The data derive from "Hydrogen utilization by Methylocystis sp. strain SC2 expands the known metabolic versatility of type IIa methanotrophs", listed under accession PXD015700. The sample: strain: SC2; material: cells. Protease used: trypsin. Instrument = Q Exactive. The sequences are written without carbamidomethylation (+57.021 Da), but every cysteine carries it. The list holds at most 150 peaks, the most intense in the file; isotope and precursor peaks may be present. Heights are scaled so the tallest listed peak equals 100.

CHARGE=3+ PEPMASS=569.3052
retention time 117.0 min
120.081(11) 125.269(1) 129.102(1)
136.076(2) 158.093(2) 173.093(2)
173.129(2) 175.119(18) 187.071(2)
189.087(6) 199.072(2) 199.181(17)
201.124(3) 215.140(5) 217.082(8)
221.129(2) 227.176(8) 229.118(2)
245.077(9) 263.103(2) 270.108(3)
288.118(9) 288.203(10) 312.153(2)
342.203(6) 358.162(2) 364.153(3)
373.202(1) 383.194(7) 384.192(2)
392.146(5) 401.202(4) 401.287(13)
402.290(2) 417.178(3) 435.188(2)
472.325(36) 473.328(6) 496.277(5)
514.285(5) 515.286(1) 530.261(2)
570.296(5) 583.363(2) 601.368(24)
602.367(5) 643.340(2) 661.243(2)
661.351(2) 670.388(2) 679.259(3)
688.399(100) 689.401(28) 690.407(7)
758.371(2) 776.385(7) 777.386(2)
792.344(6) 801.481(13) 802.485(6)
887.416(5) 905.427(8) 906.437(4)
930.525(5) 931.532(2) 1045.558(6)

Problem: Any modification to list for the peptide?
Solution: Nope.

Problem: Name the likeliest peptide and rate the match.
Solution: ILDATFDEISEALLR
Certainty: 99%

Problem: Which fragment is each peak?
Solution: 175.119 y1, 288.203 y2, 401.287 y3, 472.325 y4, 601.368 y5, 688.399 y6, 801.481 y7, 930.525 y8, 1045.558 y9, 227.176 b2, 342.203 b3, 514.285 b5, 661.351 b6, 776.385 b7, 905.427 b8, 158.093 y1-17, 670.388 y6-18, 496.277 b5-18, 643.340 b6-18, 758.371 b7-18, 887.416 b8-18, 199.181 a2, 173.093 internal AT, 173.129 internal IS-28, 187.071 internal DA, 189.087 internal SE-28, 199.072 internal SE-18, 201.124 internal IS, 217.082 internal SE, 229.118 internal LD, 245.077 internal DE, 263.103 internal FD, 270.108 internal DAT-18, 288.118 internal DAT, 358.162 internal DEI, 364.153 internal TFD, 392.146 internal FDE, 401.202 internal LDAT, 435.188 internal DATF, 120.081 F immonium, 402.290 y3+i, 473.328 y4+i, 515.286 b5+i, 602.367 y5+i, 689.401 y6+i, 690.407 y6+2i, 777.386 b7+i, 802.485 y7+i, 906.437 b8+i, 931.532 y8+i

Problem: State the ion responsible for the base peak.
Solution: You are looking at y6 at m/z 688.399, which corresponds to the last 6 residues (SEALLR), charge 1+.

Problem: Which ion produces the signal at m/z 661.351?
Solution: The signal at m/z 661.351 corresponds to b6, namely the first 6 residues (ILDATF), charge 1+.

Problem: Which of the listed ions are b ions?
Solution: b2, b3, b5, b6, b7 and b8.